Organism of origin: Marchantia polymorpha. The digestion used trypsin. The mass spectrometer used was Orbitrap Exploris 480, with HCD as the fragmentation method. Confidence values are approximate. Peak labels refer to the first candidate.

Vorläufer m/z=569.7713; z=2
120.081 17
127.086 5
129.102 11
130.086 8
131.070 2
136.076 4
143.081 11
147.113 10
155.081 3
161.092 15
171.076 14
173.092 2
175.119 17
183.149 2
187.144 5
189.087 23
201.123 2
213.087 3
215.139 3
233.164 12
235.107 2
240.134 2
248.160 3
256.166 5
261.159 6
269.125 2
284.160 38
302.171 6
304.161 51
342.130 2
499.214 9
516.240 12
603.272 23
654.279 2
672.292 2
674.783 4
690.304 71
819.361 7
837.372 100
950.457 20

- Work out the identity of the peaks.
  y(1) +R at 175.119 | y(2) +E at 304.161 | y(4) +PD at 516.240 | y(5) +S at 603.272 | y(6) +S at 690.304 | y(7) +F at 837.372 | y(8) +I at 950.457 | b(2) +ST at 189.087 | b(3) +I at 302.171 | y(4)-NH3 at 499.214 | y(6)-H2O at 672.292 | y(7)-H2O at 819.361 | b(2)-H2O at 171.076 | b(3)-H2O at 284.160 | a(2) at 161.092 | int. TI-CO at 187.144 | int. PD at 213.087 | int. TI at 215.139 | int. IF-CO at 233.164 | int. FS at 235.107 | int. IF at 261.159 | int. PDE at 342.130 | F immonium at 120.081

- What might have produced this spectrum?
  STIFSSPDER, 99%

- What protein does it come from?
  HMA domain-containing protein (AXG93_1527s1030, A0A176W9P5), residues 126 to 135 (not unique: other genes encoding it, 1).

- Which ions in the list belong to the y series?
  y1, y2, y4, y5, y6, y7 and y8.